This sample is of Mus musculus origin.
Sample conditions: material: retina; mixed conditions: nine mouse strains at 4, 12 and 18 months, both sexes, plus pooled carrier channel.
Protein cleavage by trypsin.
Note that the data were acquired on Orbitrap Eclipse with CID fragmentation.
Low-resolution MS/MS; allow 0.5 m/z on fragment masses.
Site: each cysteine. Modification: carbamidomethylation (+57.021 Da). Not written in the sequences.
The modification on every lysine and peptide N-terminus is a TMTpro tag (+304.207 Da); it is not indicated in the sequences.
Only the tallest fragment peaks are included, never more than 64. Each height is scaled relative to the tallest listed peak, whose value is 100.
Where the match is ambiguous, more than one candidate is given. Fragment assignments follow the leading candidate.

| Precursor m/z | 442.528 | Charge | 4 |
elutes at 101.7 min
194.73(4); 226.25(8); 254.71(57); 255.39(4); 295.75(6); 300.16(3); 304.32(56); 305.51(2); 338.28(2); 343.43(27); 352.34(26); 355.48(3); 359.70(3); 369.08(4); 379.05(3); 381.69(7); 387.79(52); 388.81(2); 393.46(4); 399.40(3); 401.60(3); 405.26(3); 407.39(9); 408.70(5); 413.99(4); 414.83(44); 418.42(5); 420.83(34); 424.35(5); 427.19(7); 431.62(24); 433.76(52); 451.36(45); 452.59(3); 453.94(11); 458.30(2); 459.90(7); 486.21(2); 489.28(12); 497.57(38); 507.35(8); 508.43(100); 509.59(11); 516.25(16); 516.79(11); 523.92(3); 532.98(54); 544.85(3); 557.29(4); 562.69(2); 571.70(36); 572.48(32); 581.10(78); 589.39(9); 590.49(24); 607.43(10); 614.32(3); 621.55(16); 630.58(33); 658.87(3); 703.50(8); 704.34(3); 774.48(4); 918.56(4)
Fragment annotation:
mz,ion
451.36,y1
226.25,y1^2
508.43,y2
254.71,y2^2
607.43,y3
304.32,y3^2
453.94,y6^2
497.57,y7^2
532.98,y8^2
418.42,b1
489.28,b2
590.49,b3
703.50,b4
352.34,b4^2
774.48,b5
431.62,b6^2
918.56,b7
459.90,b7^2
516.25,b8^2
581.10,b9^2
630.58,b10^2
621.55,b10-H2O^2
589.39,y9^2 or y3-H2O
509.59,y2 13C
704.34,b4 13C
ID: IATLASGLEVGK
Match probability: 0.99
Mods: only the fixed ones
Explained intensity: 62%
Cleavages seen: 11 of 11
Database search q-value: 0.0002
Protein: Sodium/potassium-transporting ATPase subunit alpha-3 (Atp1a3, Q6PIC6)
Taxon: Mus musculus